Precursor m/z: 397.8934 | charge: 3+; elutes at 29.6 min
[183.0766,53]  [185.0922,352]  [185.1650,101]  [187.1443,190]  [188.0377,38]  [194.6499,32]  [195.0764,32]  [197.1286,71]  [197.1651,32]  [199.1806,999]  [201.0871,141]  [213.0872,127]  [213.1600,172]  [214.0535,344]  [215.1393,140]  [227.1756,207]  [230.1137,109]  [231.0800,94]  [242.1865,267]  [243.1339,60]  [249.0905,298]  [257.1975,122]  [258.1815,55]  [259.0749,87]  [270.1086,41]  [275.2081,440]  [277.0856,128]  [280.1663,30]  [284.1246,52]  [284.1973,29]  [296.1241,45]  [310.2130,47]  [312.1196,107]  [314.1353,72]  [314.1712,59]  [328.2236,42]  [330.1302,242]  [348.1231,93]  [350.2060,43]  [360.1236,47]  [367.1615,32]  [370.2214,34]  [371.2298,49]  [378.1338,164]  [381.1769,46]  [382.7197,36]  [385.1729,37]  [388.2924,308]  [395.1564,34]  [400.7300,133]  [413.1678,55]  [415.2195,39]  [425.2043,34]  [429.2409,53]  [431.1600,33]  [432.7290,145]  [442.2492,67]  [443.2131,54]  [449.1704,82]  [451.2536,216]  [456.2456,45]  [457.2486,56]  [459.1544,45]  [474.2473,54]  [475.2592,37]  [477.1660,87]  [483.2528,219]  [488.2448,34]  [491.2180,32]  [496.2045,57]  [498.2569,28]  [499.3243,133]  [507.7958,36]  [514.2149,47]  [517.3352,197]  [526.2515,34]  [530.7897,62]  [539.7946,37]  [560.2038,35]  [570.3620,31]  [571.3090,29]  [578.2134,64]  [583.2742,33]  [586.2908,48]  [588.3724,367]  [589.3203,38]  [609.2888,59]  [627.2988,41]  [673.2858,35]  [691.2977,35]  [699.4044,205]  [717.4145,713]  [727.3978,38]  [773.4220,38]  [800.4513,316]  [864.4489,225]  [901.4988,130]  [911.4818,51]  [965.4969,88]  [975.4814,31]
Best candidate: LLTM[Oxidation]EAELKK
Probability correct: 0.99
Precursor error: +0.3 ppm; Share of listed intensity explained: 74%; Species: Chlorobaculum tepidum; Measured neutral mass: 1190.658 Da; Residues whose order the peaks leave open: none
Explained peaks: 199.18 (a2), 717.41 (y6), 275.21 (y2), 588.37 (y5), 800.45 (y7-CH4SO), 388.29 (y3), 249.09 (TM[Oxidation] internal), 242.19 (LK internal), 330.13 (EAE internal), 864.45 (y7), 483.25 (y8²⁺), 451.25 (y8-CH4SO²⁺), 227.18 (b2), 699.40 (y6-H2O), 517.34 (y4), 187.14 (LT-CO internal), 378.13 (TM[Oxidation]E internal), 432.73 (y7²⁺), 201.09 (EA internal), 215.14 (LT internal), 499.32 (y4-H2O), 400.73 (y7-CH4SO²⁺), 901.50 (y8-CH4SO), 277.09 (M[Oxidation]E internal), 257.20 (y2-H2O), 312.12 (EAE-H2O internal), 231.08 (TM[Oxidation]-H2O internal), 348.12 (M[Oxidation]EA internal), 965.50 (y8), 477.17 (M[Oxidation]EAE internal), 259.07 (M[Oxidation]E-H2O internal), 449.17 (TM[Oxidation]EA internal), 197.13 (LT-H2O internal), 530.79 (y9-H2O²⁺), 243.13 (EL internal), 314.17 (AEL internal), 457.25 (b4-H2O), 258.18 (y2-NH3), 443.21 (EAEL internal), 474.25 (y8-H2O²⁺), 183.08 (EA-H2O internal), 371.23 (ELK internal), 586.29 (b5-H2O), 310.21 (b3-H2O), 360.12 (TM[Oxidation]E-H2O internal), 350.21 (y6-H2O²⁺), 328.22 (b3), 539.79 (y9²⁺), 475.26 (b4), 507.80 (y9-CH4SO²⁺), 491.22 (LTM[Oxidation]E internal), 194.65 (y3²⁺), 570.36 (y5-H2O)

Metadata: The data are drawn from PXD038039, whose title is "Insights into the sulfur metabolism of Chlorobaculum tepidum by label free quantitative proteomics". The sample material stems from Chlorobaculum tepidum TLS. Peptides were produced with trypsin as the protease. MS/MS fragmentation: HCD.